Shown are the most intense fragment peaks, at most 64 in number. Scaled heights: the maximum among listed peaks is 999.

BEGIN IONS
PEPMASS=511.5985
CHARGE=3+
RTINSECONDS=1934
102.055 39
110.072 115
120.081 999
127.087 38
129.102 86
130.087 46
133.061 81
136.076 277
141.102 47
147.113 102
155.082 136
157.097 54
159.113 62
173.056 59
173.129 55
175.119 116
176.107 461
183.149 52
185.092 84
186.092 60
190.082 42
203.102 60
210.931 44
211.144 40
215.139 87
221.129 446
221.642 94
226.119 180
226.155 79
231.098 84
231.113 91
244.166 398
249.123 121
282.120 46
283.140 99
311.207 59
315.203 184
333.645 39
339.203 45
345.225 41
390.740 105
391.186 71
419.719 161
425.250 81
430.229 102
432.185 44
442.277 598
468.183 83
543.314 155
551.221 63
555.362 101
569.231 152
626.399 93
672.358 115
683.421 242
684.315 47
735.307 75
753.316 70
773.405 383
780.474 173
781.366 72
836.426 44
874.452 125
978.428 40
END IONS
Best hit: GSHGQ[Deamidated]TPSPGALPLGR [0.98]
Formula: C65H105N21O22 | Explained intensity: 30% | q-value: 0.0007 | Protein's organism: Homo sapiens | Precursor neutral mass: 1531.774 Da
Peak assignments: 110.07 H immonium, 175.12 y1+, 221.64 y4++, 226.12 int PGA, 282.12 b3+, 333.65 b7++, 339.20 int PGAL, 345.23 y3+, 390.74 y8++, 425.25 y4-NH3+, 442.28 y4+, 468.18 b5+, 551.22 b6-H2O+, 555.36 y5+, 569.23 b6+, 626.40 y6+, 683.42 y7+, 735.31 b8-H2O+, 753.32 b8+, 780.47 y8+, 978.43 b11+

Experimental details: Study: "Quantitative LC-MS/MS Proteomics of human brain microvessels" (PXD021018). The sample comes from Homo sapiens. Sample conditions: material: brain microvessels; extract: tryptic peptides (FASP). Enzymatic digestion was performed using trypsin. Acquired on Q Exactive HF with HCD.